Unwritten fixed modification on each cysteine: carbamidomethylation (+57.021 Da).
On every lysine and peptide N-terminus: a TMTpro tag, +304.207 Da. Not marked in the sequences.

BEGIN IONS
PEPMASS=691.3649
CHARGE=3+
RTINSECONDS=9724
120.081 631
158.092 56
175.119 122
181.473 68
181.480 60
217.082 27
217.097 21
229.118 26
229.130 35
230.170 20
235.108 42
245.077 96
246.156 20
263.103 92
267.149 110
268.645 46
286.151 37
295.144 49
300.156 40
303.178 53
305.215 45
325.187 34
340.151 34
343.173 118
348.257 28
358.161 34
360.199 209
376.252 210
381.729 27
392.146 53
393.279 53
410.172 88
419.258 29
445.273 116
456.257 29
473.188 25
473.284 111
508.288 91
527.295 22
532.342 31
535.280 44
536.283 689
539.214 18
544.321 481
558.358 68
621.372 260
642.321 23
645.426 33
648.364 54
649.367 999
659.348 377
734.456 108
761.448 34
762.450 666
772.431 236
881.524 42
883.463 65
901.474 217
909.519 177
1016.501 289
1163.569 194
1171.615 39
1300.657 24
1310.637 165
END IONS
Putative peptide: ACLIFFDEIDAIGGAR 0.99
Theoretical neutral mass: 2071.0733 Da | Share of listed intensity explained: 91% | Cleavages seen: 15 of 15
Fragment matches: 175.119 is y1 | 246.156 is y2 | 303.178 is y3 | 360.199 is y4 | 473.284 is y5 | 544.321 is y6 | 659.348 is y7 | 772.431 is y8 | 901.474 is y9 | 1016.501 is y10 | 1163.569 is y11 | 1310.637 is y12 | 376.252 is b1 | 536.283 is b2 | 649.367 is b3 | 762.450 is b4 | 909.519 is b5 | 1171.615 is b7 | 1300.657 is b8 | 158.092 is y1-NH3 | 229.130 is y2-NH3 | 286.151 is y3-NH3 | 343.173 is y4-NH3 | 456.257 is y5-NH3 | 527.295 is y6-NH3 | 642.321 is y7-NH3 | 883.463 is y9-H2O | 348.257 is a1 | 508.288 is a2 | 621.372 is a3 | 734.456 is a4 | 881.524 is a5 | 217.082 is internal DE-CO | 229.118 is internal ID | 235.108 is internal FD-CO | 245.077 is internal DE | 263.103 is internal FD | 267.149 is internal FF-CO | 295.144 is internal FF | 300.156 is internal IDA | 340.151 is internal DEI-H2O | 358.161 is internal DEI | 392.146 is internal FDE | 410.172 is internal FFD | 473.188 is internal DEID | 539.214 is internal FFDE | 120.081 is Imm-F | 305.215 is intact tag

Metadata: The study covers Homo sapiens and Mus musculus. Sample details: run type: fraction series; material: hippocampus; tmt channels: wild type and Crbn knockout mice (4 each); fraction: 14. Proteins were proteolysed with trypsin. The instrument was Orbitrap Eclipse, and the fragmentation method was HCD.